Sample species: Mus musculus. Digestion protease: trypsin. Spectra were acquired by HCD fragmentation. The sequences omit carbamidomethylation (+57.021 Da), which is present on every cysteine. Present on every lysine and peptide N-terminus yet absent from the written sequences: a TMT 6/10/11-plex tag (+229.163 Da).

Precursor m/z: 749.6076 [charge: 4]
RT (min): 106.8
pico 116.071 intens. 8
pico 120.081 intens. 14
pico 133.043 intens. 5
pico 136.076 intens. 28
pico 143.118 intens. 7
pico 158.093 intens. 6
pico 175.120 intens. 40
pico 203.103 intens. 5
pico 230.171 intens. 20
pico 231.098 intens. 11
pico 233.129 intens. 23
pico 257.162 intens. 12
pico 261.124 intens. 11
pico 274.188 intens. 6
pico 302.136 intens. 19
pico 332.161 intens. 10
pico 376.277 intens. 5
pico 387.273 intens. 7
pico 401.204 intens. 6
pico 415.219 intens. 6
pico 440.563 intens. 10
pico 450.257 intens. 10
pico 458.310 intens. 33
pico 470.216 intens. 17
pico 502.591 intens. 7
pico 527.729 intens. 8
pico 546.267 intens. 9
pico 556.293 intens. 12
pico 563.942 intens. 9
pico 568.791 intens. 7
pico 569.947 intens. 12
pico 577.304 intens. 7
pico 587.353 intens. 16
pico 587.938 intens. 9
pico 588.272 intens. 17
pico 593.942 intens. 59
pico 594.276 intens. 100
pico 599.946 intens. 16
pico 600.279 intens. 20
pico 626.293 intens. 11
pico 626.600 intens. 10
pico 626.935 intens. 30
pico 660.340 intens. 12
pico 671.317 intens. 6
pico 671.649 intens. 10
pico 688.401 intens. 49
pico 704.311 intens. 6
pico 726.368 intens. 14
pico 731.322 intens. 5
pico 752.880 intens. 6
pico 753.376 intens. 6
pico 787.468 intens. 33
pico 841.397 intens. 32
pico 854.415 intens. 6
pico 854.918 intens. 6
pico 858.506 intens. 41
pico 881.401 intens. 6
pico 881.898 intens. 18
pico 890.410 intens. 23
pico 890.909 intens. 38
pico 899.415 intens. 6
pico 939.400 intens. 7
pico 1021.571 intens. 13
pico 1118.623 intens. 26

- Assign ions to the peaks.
  175.120 (y1 +R); 274.188 (y2 +V); 387.273 (y3 +I); 458.310 (y4 +A); 587.353 (y5 +E); 688.401 (y6 +T); 787.468 (y7 +V); 858.506 (y8 +A); 1021.571 (y9 +Y); 1118.623 (y10 +P); 450.257 (b2 +GY); 726.368 (b4 +FE); 841.397 (b5 +D); 577.304 (b7^2 +RR); 939.400 (b13^2); 626.600 (b13^3); 158.093 (y1-NH3); 257.162 (y2-NH3); 568.791 (b7-NH3^2); 660.340 (b9-H3PO4^2); 752.880 (b11-H3PO4^2); 890.410 (b13-H3PO4^2); 203.103 (int TE-CO); 231.098 (int TE); 233.129 (int PY-CO); 261.124 (int PY); 302.136 (int TEA); 332.161 (int PYA); 401.204 (int AVTE); 415.219 (int TEAI); 120.081 (immonium F); 133.043 (immonium C(cam)); 136.076 (immonium Y); 230.171 (cleaved tag); 753.376 (b11-H3PO4^2 M+1); 890.909 (b13-H3PO4^2 M+1)

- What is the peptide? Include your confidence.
  * GYFEDRRPS(+79.97)ANCDPYAVTEAIVR (prob. 0.99)

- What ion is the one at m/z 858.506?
  mz=858.506; ion=y8; description=the last 8 residues (AVTEAIVR), charge 1+

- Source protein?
  Glutamine synthetase (Glul, P15105), residues 335 to 357 (shared; other genes: 1).

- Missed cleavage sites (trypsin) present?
  1 missed, following R6.